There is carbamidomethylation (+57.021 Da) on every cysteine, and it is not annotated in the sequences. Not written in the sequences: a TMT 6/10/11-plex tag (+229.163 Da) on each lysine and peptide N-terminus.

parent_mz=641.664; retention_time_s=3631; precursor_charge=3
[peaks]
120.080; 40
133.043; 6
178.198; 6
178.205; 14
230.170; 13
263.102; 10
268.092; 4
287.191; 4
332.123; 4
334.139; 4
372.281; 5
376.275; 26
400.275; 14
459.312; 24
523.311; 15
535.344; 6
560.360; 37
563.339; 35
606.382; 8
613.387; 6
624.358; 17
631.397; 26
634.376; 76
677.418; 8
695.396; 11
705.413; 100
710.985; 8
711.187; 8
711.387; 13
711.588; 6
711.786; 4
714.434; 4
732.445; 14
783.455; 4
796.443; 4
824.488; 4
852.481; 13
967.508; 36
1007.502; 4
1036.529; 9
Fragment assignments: 120.080 imm(F) | 133.043 imm(C(cam)) | 230.170 intact tag | 263.102 int FD | 287.191 b1 | 334.139 int AFD | 372.281 a2 | 376.275 y1 | 400.275 b2 | 459.312 y2-CH4SO | 523.311 y2 | 535.344 a3 | 560.360 y3-CH4SO | 563.339 b3 | 606.382 a4 | 624.358 y3 | 631.397 y4-CH4SO | 634.376 b4 | 677.418 a5 | 695.396 y4 | 705.413 b5 | 732.445 y5-CH4SO | 796.443 y5 | 824.488 a6 | 852.481 b6 | 967.508 b7 | 1007.502 y7-CH4SO
Shortlist:
* GLYAAFDCTATM[+15.9949]K 99%
PTMs: oxidation on M12 | Chemical formula: C79[13C]8H137N17[15N]2O25S2 | Theoretical neutral mass: 1921.9684 Da | Matched intensity: 86% | Bond coverage: 12 of 12 | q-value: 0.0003

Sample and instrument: Biological source: Mus musculus. Sample conditions: run type: fraction series; material: liver; genotype: Hlcs floxed; time: 24 h fasted; tmt mix: eGFP-injected control and iCre-injected Hlcs liver knockout; fraction: 9. Peptides were produced with trypsin as the protease. Acquisition details: instrument Orbitrap Fusion Lumos, fragmentation HCD.